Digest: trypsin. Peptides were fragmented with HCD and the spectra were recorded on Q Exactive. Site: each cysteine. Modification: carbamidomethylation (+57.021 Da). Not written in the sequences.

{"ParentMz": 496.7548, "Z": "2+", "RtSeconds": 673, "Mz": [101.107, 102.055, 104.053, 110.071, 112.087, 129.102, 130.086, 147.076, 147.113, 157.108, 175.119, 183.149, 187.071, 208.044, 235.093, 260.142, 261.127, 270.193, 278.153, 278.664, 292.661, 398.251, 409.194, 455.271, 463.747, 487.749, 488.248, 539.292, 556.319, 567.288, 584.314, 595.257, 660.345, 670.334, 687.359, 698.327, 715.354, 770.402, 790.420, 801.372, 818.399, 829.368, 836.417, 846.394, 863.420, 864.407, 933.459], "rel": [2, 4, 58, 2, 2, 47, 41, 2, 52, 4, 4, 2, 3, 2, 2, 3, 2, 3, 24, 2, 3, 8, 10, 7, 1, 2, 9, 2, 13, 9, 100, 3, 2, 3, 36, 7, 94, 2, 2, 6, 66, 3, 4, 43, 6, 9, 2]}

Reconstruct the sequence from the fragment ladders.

Precursor (2+) at m/z 496.7548: neutral mass 991.495 Da.

Stepping through the y ions from the C-terminus, beginning from water plus a proton (19.018):
y1 147.113: +128.095 = K
y2 278.153: +131.040 = M
y3 409.194: +131.041 = M
y(n) 595.257: +186.063 = a gap, perhaps W, or A + D, or E + G
Gap between the last y ion and the whole peptide (MH+): 397.25 = a stretch that the mass alone does not identify

In the b series, reading runs from the N-terminus and begins at a proton (1.007):
b2 270.193: +269.186 = a gap, perhaps L/I + R
b3 398.251: +128.058 = Q
b4 455.271: +57.020 = G
b5 584.314: +129.043 = E
b6 715.354: +131.040 = M
b7 846.394: +131.040 = M
From the last b ion to the whole peptide (MH+ - H2O): 128.10 = K

So far the sequence reads (269.186 Da)QGEMMK, with masses in place of the unread parts.

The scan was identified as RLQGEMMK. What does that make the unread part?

RL accounts for the 269.186 gap (calc. 269.185).
Calculated mass 991.494 Da; observed 991.495 Da.

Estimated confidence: 0.99
Peak annotations:
mz,ion
101.11,Imm-K
102.06,Imm-E
104.05,Imm-M
112.09,Imm-R-NH3
129.10,y1-H2O
130.09,y1-NH3
147.11,y1
187.07,internal GE
260.14,y2-H2O
261.13,y2-NH3
270.19,b2
278.15,y2
292.66,b5²⁺
398.25,b3
409.19,y3
455.27,b4
487.75,p-H2O²⁺
556.32,a5
567.29,b5-NH3
584.31,b5
595.26,y5
687.36,a6
698.33,b6-NH3
715.35,b6
818.40,a7
829.37,b7-NH3
846.39,b7